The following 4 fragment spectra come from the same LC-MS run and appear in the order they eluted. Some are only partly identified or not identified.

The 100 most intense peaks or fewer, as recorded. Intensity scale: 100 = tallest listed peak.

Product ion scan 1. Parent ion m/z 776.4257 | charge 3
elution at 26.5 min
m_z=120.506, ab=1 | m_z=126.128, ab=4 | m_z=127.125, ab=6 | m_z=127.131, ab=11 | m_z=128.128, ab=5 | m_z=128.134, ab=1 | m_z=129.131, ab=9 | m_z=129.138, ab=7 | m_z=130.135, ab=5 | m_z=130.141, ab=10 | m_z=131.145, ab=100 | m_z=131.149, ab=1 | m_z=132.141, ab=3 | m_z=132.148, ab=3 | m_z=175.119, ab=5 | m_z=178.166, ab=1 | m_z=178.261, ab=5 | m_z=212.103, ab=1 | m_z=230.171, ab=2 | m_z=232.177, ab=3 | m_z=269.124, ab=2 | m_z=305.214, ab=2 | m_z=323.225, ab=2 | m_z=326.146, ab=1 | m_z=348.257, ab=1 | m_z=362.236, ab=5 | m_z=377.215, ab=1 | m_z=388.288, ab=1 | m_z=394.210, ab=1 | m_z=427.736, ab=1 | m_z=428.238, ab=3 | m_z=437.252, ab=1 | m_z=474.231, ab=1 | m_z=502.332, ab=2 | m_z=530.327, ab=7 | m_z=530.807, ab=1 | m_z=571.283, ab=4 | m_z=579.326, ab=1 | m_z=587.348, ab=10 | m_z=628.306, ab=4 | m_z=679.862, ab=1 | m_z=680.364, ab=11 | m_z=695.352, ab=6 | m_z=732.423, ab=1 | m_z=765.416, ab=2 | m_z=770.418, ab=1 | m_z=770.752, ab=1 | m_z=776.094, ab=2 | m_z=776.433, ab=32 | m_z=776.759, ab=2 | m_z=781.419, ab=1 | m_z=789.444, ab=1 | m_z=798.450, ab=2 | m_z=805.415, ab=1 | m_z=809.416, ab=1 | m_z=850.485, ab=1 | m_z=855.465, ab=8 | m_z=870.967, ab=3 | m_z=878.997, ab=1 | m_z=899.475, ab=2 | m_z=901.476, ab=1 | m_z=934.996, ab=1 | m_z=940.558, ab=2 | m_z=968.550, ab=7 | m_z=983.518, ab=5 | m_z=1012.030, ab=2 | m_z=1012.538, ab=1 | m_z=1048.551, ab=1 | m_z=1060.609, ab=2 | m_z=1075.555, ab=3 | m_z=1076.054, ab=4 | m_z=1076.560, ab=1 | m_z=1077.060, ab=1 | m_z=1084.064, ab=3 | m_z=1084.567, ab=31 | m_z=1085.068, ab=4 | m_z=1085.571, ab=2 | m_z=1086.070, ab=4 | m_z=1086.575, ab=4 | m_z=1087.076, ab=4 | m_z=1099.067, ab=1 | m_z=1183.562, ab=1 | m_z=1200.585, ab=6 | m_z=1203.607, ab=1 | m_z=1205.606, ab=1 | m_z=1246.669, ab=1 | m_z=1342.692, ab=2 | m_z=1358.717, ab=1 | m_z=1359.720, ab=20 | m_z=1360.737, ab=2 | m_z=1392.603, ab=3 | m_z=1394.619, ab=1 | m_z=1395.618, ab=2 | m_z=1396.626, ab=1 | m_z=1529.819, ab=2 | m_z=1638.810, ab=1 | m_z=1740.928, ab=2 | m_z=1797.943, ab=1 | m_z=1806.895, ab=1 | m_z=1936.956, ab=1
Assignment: [+304.2071]-GPAGPNGIP[+15.9949]GEK[+304.2071]GPP[+15.9949]GER
ID confidence: 0.75
Explained peaks:
- y1, 175.119
- y4, 474.231
- y5, 571.283
- y6, 628.306
- y7, 1060.609
- y7++, 530.807
- y9, 1246.669
- y10, 1359.720
- y10++, 680.364
- y12, 1529.819
- y12++, 765.416
- y14, 1740.928
- y14++, 870.967
- y15, 1797.943
- y15++, 899.475
- y16++, 934.996
- y17++, 983.518
- b1, 362.236
- b3, 530.327
- b4, 587.348
- b6, 798.450
- b7, 855.465
- b8, 968.550
- b12++, 850.485
- b13++, 878.997
- y10-NH3, 1342.692
- b6-NH3, 781.419
- a3, 502.332
- a8, 940.558
- prec-H2O+++, 770.418
- internal-PN, 212.103
- internal-GPN, 269.124
- internal-GPNG, 326.146
- internal-P[+15.9949]GEK[+304.2071], 732.423
- internal-P[+15.9949]GEK[+304.2071]G, 789.444
- tag ion, 305.214
- tag reporter, 126.128
- tag reporter, 127.125
- tag reporter, 127.131
- tag reporter, 128.128
- tag reporter, 128.134
- tag reporter, 129.131
- tag reporter, 129.138
- tag reporter, 130.135
- tag reporter, 130.141
- tag reporter, 131.145
- tag reporter, 131.149
- tag reporter, 132.141
- tag reporter, 132.148
- prec-H2O+++ 13C, 770.752

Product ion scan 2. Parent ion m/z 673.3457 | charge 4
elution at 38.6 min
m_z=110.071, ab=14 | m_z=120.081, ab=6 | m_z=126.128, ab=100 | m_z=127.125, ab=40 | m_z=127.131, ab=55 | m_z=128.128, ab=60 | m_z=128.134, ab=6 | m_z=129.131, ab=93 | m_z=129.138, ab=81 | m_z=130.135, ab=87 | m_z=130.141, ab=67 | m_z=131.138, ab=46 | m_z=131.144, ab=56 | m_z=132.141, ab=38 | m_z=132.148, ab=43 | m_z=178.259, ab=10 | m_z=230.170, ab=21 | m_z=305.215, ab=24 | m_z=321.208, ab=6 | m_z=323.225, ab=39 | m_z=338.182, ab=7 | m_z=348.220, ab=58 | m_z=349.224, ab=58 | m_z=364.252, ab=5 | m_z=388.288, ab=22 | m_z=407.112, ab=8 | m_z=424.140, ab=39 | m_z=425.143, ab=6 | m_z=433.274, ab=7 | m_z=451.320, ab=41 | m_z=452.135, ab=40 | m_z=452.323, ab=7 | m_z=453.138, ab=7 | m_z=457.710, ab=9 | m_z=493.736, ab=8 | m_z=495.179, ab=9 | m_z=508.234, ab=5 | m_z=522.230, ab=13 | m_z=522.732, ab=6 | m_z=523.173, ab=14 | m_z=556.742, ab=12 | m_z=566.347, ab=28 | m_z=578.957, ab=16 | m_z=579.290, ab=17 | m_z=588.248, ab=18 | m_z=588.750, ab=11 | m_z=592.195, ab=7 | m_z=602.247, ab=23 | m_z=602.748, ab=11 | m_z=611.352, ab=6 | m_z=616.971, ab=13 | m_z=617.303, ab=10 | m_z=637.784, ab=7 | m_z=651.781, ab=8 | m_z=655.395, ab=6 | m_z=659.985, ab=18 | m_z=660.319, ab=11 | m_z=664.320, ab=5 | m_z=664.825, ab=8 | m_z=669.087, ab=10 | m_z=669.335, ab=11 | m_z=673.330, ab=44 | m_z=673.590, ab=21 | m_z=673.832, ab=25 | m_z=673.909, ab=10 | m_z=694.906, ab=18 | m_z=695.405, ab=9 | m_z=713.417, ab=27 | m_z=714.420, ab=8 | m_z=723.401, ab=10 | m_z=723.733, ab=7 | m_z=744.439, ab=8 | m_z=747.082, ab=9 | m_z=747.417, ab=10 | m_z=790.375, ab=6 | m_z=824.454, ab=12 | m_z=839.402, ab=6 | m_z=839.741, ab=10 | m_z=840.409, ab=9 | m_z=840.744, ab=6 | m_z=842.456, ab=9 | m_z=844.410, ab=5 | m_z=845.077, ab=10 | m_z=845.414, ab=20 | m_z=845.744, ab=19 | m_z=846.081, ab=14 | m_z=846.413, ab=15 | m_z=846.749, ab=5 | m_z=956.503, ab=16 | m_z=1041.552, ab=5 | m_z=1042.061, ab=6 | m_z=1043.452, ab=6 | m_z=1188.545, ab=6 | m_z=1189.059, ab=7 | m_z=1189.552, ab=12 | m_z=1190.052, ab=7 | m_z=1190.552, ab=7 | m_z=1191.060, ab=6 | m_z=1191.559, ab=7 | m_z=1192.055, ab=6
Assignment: [+304.2071]-C[+57.0215]N[-17.0265]GHASEC[+57.0215]VK[+304.2071]NEFDK[+304.2071]
ID confidence: 0.60
Explained peaks:
- y1, 451.320
- y2, 566.347
- y3, 713.417
- y4, 842.456
- y5, 956.503
- y6++, 694.906
- y7++, 744.439
- y8++, 824.454
- b6++, 457.710
- b7, 1043.452
- b7++, 522.230
- b8++, 602.247
- b9++, 651.781
- b10+++, 578.957
- b11+++, 616.971
- b12+++, 659.985
- y3-H2O, 695.405
- prec-NH3++++, 669.087
- imm(H), 110.071
- imm(F), 120.081
- tag ion, 305.215
- tag reporter, 126.128
- tag reporter, 127.125
- tag reporter, 127.131
- tag reporter, 128.128
- tag reporter, 128.134
- tag reporter, 129.131
- tag reporter, 129.138
- tag reporter, 130.135
- tag reporter, 130.141
- tag reporter, 131.138
- tag reporter, 131.144
- tag reporter, 132.141
- tag reporter, 132.148
- y1 13C, 452.323
- b7++ 13C, 522.732
- b10+++ 13C, 579.290
- b8++ 13C, 602.748
- b11+++ 13C, 617.303
- b12+++ 13C, 660.319
- prec-NH3++++ 13C, 669.335
- y3 13C, 714.420

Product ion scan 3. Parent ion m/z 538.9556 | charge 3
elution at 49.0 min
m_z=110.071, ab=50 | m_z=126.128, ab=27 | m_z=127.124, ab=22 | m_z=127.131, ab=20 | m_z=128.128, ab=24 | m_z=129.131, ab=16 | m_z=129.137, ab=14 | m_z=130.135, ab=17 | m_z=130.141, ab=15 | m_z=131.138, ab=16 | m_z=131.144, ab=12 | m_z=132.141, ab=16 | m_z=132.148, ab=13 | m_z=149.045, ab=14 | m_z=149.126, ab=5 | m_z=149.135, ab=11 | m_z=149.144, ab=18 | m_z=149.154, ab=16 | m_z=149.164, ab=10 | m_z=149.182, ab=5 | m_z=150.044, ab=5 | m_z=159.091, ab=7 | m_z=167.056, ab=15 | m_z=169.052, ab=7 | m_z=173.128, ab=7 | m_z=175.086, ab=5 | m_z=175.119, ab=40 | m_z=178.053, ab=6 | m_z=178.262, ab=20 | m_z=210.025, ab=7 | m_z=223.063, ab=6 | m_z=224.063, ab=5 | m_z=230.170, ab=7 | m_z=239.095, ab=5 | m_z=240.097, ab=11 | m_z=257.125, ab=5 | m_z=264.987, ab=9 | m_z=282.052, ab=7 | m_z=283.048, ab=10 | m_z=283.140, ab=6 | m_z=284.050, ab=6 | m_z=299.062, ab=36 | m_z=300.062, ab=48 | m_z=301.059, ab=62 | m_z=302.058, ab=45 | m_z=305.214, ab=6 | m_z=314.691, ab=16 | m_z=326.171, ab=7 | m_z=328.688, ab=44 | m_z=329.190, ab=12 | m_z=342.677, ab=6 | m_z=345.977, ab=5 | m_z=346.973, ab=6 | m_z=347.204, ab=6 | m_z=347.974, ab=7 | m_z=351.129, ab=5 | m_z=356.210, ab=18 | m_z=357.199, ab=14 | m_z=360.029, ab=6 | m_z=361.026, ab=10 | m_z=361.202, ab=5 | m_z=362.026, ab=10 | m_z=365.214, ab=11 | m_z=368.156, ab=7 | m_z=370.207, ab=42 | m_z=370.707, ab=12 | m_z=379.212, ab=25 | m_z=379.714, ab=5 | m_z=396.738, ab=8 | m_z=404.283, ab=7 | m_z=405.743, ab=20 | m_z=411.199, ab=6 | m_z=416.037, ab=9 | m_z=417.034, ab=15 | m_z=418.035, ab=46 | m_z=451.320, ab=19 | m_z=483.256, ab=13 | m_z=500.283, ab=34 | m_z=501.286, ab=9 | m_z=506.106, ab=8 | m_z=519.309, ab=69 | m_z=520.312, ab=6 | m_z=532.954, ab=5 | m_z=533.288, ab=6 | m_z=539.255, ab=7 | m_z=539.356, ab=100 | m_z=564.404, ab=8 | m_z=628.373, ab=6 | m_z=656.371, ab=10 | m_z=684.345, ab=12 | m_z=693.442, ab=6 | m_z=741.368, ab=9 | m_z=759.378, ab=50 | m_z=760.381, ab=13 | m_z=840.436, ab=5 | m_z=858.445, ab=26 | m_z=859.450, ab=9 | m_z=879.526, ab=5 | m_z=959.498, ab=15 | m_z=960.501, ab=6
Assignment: [+304.2071]-VDHTVGW[+15.9949]PLDR
ID confidence: 0.75
Explained peaks:
- y1, 175.119
- y4, 500.283
- y6, 759.378
- y7, 858.445
- y8, 959.498
- b1, 404.283
- b2, 519.309
- b3, 656.371
- b3++, 328.688
- b4++, 379.212
- y4-NH3, 483.256
- y5-H2O, 684.345
- y5-H2O++, 342.677
- y6-H2O, 741.368
- y7-H2O, 840.436
- b4-H2O++, 370.207
- a3, 628.373
- prec-H2O+++, 532.954
- internal-PLD, 326.171
- imm(H), 110.071
- imm(W), 159.091
- tag ion, 305.214
- tag reporter, 126.128
- tag reporter, 127.124
- tag reporter, 127.131
- tag reporter, 128.128
- tag reporter, 129.131
- tag reporter, 129.137
- tag reporter, 130.135
- tag reporter, 130.141
- tag reporter, 131.138
- tag reporter, 131.144
- tag reporter, 132.141
- tag reporter, 132.148
- b3++ 13C, 329.190
- b4-H2O++ 13C, 370.707
- b4++ 13C, 379.714
- y4 13C, 501.286
- b2 13C, 520.312
- prec-H2O+++ 13C, 533.288
- y6 13C, 760.381
- y7 13C, 859.450
- y8 13C, 960.501

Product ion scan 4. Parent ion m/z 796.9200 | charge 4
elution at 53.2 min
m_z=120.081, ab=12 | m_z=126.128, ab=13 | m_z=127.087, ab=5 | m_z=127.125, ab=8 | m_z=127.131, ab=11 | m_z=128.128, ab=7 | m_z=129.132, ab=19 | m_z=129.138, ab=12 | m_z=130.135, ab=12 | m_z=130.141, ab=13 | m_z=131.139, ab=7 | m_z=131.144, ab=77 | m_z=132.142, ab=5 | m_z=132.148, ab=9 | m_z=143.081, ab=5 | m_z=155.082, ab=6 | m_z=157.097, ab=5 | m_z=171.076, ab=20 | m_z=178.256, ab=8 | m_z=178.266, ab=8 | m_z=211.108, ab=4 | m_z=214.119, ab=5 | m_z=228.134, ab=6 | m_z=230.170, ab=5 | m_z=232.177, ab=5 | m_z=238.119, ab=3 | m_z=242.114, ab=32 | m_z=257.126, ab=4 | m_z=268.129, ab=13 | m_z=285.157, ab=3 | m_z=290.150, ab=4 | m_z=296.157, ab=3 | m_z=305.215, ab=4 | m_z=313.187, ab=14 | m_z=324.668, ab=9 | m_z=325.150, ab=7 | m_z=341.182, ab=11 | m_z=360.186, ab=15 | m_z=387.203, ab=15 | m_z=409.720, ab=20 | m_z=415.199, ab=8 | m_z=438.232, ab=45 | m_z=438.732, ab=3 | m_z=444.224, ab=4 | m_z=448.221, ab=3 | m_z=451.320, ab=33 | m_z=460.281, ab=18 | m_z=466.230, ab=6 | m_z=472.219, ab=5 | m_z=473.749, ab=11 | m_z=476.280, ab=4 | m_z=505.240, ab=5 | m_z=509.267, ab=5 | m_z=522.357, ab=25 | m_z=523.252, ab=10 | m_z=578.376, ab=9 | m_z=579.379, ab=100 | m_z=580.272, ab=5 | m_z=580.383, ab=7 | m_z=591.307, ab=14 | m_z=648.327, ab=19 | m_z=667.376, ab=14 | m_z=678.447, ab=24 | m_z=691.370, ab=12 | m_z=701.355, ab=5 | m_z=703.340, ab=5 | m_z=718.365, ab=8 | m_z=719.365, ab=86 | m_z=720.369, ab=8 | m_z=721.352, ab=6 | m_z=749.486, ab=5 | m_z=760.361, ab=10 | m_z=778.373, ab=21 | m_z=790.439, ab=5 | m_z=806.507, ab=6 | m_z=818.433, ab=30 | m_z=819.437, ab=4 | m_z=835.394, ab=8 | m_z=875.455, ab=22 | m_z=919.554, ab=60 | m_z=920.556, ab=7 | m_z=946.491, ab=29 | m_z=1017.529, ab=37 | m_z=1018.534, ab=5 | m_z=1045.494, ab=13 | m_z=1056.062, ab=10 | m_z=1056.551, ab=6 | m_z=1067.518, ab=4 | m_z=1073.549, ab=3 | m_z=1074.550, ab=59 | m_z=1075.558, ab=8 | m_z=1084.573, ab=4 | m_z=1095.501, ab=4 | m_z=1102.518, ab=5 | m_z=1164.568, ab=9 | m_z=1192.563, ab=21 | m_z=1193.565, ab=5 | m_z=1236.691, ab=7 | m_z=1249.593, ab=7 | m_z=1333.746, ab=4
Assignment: [+304.2071]-GNDGAVGAAGPP[+15.9949]GPTGPTGPP[+15.9949]GFP[+15.9949]GAVGAK[+304.2071]
ID confidence: 0.65
Explained peaks:
- y1, 451.320
- y2, 522.357
- y3, 579.379
- y4, 678.447
- y5, 749.486
- y6, 806.507
- y7, 919.554
- y7++, 460.281
- y10, 1236.691
- y11, 1333.746
- y11++, 667.376
- y20++, 1056.062
- y21++, 1084.573
- b2, 476.280
- b3, 591.307
- b4, 648.327
- b5, 719.365
- b6, 818.433
- b7, 875.455
- b8, 946.491
- b9, 1017.529
- b10, 1074.550
- b5-H2O, 701.355
- a5, 691.370
- a6, 790.439
- internal-GP-CO, 127.087
- internal-AA, 143.081
- internal-GP, 155.082
- internal-VG, 157.097
- internal-P[+15.9949]G, 171.076
- internal-PP[+15.9949], 211.108
- internal-GAV, 228.134
- internal-P[+15.9949]GA, 242.114
- internal-GAAG, 257.126
- internal-GPP[+15.9949], 268.129
- internal-GAVG, 285.157
- internal-GPP[+15.9949]G, 325.150
- internal-P[+15.9949]GAV, 341.182
- internal-PP[+15.9949]GF, 415.199
- internal-PP[+15.9949]GPT, 466.230
- internal-PP[+15.9949]GPTG, 523.252
- imm(F), 120.081
- tag ion, 305.215
- tag reporter, 126.128
- tag reporter, 127.125
- tag reporter, 127.131
- tag reporter, 128.128
- tag reporter, 129.132
- tag reporter, 129.138
- tag reporter, 130.135
- tag reporter, 130.141
- tag reporter, 131.139
- tag reporter, 131.144
- tag reporter, 132.142
- tag reporter, 132.148
- y3 13C, 580.383
- b5 13C, 720.369
- b6 13C, 819.437
- y7 13C, 920.556
- b9 13C, 1018.534
- b10 13C, 1075.558

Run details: The biological source of the sample is Mus musculus. Proteins were digested with trypsin. Peptides were fragmented with HCD and the spectra were recorded on Orbitrap Fusion Lumos.